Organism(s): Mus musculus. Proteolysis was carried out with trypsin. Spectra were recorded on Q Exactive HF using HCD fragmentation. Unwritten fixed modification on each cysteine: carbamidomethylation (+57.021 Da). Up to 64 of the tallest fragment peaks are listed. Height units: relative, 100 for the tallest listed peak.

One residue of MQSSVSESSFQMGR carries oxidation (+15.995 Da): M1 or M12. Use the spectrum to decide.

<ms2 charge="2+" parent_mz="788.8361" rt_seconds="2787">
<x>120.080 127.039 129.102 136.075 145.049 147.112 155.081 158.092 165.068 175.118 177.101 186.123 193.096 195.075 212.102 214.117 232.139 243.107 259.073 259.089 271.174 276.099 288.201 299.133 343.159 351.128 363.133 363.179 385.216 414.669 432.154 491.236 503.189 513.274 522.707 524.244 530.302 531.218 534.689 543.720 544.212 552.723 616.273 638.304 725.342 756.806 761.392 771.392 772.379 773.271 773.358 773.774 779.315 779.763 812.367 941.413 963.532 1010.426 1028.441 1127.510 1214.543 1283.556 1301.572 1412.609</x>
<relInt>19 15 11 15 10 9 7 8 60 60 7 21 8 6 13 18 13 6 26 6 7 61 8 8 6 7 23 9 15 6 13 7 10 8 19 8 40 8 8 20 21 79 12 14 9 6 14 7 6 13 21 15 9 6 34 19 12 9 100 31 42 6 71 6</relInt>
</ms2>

Site: M1. Peptide: M(ox)QSSVSESSFQMGR. b2 at 276.099, y9 at 1028.441 and y12 at 1301.572 can be matched with the modification on M1, but not with it on M12.

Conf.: 99%
Fragment assignments:
immonium F	120.080
y1-NH3	158.092
y1	175.118
b2-CH4SO	212.102
y2	232.139
b2-NH3	259.073
b2	276.099
b3-CH4SO	299.133
b3	363.133
y3	363.179
b4-H2O	432.154
y4	491.236
b5-H2O	531.218
y5	638.304
y6	725.342
y7	812.367
y8	941.413
y9-H2O	1010.426
y9	1028.441
y10	1127.510
y11	1214.543
y12-H2O	1283.556
y12	1301.572
y13-NH3	1412.609